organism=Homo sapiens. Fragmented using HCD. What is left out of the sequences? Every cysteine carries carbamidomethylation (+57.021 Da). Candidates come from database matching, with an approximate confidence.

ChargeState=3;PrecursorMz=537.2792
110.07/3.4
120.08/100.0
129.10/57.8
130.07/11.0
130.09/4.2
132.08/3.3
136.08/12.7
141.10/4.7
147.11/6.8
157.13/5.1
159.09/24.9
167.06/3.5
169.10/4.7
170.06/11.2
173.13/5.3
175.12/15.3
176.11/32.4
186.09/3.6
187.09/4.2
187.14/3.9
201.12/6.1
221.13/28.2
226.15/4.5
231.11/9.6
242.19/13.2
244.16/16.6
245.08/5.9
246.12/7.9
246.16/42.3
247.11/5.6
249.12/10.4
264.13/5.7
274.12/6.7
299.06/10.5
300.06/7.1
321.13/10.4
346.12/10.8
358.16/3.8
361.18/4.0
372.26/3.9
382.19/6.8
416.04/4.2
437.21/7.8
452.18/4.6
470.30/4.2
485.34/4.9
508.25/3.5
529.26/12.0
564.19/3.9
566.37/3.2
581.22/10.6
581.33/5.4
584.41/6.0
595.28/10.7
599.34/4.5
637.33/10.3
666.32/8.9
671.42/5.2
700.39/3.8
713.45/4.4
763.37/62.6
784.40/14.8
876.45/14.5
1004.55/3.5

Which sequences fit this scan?
FTEDLKLPASFDAR
Assignment confidence: 99%

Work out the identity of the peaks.
120.08 is immonium F | 763.37 is y7 | 246.16 is y2 | 221.13 is a2 | 175.12 is y1 | 876.45 is y8 | 242.19 is int LK | 346.12 is int TED | 595.28 is y5 | 249.12 is b2 | 231.11 is b2-H2O | 666.32 is y6 | 382.19 is y7(2+) | 245.08 is int ED | 169.10 is int PA | 141.10 is int PA-CO | 470.30 is int DLKL | 361.18 is y3 | 358.16 is int EDL | 508.25 is y4 | 1004.55 is y9